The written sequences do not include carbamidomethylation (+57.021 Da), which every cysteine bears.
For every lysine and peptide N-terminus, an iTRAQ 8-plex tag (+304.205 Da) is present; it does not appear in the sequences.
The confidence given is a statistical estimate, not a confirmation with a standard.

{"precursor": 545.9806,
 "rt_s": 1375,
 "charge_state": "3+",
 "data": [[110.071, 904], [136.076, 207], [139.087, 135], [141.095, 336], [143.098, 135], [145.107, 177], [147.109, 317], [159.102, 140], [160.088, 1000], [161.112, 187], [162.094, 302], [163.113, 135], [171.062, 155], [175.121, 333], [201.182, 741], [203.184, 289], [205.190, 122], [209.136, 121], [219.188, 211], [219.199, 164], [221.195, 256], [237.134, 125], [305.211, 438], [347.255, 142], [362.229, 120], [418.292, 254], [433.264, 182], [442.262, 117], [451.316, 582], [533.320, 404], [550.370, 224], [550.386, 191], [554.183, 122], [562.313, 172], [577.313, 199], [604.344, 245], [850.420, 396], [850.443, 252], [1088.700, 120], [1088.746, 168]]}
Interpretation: IDAMDVHVK
Match probability: 98%
Monoisotopic mass: 1634.9275 Da
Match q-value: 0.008
Species: Mus musculus
Precursor neutral mass: 1634.920 Da
Residues whose order the peaks leave open: A3-D5, V6-H7
Assignments: 110.071 -> immonium H, 451.316 -> y1, 305.211 -> tag ion, 533.320 -> b2, 850.420 -> b5, 418.292 -> b1, 550.386 -> y2, 442.262 -> y5-H2O++

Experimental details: Derived from Mus musculus. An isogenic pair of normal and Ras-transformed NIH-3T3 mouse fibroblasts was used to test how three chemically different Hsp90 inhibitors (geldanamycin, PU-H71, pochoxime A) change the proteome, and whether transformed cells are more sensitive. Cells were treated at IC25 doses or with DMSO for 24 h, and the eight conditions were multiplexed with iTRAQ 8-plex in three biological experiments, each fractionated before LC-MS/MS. Experimental condition: material: cultured fibroblast cells; time: 24 h treatment; medium: DMEM with 10% fetal bovine serum; mixed in run: normal NIH-3T3 and Ras-transformed NIH-3T3 cells treated with vehicle (DMSO), geldanamycin, PU-H71 or pochoxime A. Proteins were cut into peptides with trypsin. Recorded on TripleTOF 5600.